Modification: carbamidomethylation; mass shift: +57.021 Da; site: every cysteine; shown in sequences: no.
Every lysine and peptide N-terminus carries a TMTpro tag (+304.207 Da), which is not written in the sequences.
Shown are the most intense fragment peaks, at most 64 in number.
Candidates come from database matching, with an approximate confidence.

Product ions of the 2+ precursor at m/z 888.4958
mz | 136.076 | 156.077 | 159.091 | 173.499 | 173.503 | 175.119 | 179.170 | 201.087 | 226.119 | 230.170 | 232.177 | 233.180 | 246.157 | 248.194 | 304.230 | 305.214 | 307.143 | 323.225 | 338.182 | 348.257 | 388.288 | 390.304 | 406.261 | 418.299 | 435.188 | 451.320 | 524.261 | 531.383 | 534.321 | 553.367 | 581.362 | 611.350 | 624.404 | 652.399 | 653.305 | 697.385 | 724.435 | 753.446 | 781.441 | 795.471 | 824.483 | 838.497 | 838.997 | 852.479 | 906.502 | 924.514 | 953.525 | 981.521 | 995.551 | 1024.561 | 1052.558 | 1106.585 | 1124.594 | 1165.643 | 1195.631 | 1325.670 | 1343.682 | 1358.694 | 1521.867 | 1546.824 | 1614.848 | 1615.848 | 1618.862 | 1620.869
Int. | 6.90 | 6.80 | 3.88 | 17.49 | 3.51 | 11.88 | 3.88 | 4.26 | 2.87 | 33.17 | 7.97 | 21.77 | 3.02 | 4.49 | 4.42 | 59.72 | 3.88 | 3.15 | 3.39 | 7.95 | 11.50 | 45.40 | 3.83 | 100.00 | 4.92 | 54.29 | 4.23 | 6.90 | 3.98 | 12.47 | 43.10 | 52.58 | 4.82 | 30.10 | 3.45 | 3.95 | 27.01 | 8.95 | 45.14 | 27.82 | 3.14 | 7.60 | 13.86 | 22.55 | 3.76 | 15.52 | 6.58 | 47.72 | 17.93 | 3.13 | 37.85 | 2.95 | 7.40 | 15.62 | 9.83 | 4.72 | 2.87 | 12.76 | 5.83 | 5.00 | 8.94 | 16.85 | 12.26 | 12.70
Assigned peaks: 451.320 = y1 +K, 611.350 = y2 +C, 724.435 = y3 +L, 795.471 = y4 +A, 924.514 = y5 +E, 995.551 = y6 +A, 1124.594 = y7 +E, 1195.631 = y8 +A, 1358.694 = y9 +Y, 418.299 = b1 +L, 581.362 = b2 +Y, 652.399 = b3 +A, 781.441 = b4 +E, 852.479 = b5 +A, 981.521 = b6 +E, 1052.558 = b7 +A, 1165.643 = b8 +L, 1325.670 = b9 +C, 906.502 = y5-18, 1106.585 = y7-18, 390.304 = a1, 553.367 = a2, 624.404 = a3, 753.446 = a4, 824.483 = a5, 953.525 = a6, 1024.561 = a7, 201.087 = internal-AE, 435.188 = internal-YAEA, 136.076 = immonium Y, 305.214 = tag ion
Top hit: LYAEAEALCK [0.99]
PTMs: only the fixed ones
Chemical formula: C67[13C]14H132N14[15N]4O23S
Monoisotopic mass: 1774.9785 Da
Organism: Rattus norvegicus
Observed mass: 1774.977 Da

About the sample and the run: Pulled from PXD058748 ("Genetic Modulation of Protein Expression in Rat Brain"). Sample species: Rattus norvegicus. Conditions of this sample: material: whole brain. Proteins were cut into peptides with trypsin. Instrument: Orbitrap Fusion, HCD.